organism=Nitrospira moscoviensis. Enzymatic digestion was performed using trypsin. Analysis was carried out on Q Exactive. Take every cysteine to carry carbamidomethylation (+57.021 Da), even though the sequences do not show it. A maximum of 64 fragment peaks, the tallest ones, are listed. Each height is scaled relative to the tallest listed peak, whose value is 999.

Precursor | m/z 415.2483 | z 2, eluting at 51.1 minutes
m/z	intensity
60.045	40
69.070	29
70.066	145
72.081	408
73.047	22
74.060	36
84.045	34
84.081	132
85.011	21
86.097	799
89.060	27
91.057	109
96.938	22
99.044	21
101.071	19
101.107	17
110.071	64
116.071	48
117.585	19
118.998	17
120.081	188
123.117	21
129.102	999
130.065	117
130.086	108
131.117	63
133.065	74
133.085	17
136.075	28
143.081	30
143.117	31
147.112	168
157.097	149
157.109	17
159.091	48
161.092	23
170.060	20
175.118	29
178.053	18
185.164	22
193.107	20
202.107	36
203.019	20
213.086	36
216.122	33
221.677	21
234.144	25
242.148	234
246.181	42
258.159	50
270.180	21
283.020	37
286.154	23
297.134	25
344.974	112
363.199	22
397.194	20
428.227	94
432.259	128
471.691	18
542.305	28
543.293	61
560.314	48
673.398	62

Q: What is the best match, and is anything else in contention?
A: GVLQWVK (0.99)

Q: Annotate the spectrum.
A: 72.081 imm V | 84.045 imm Q-NH3 | 84.081 imm K-NH3 | 86.097 imm L/I | 101.071 imm Q | 101.107 imm K | 129.102 a2 | 130.086 y1-NH3 | 147.112 y1 | 157.097 b2 | 159.091 imm W | 242.148 internal LQ | 246.181 y2 | 258.159 internal WV-CO | 270.180 b3 | 286.154 internal WV | 428.227 internal LQW | 432.259 y3 | 542.305 y4-H2O | 543.293 y4-NH3 | 560.314 y4 | 673.398 y5

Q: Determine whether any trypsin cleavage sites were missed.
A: The peptide contains none.

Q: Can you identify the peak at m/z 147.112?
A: Peak at m/z 147.112, assigned y1: the last residue (K), charge 1+.

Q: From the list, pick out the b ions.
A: b2 and b3.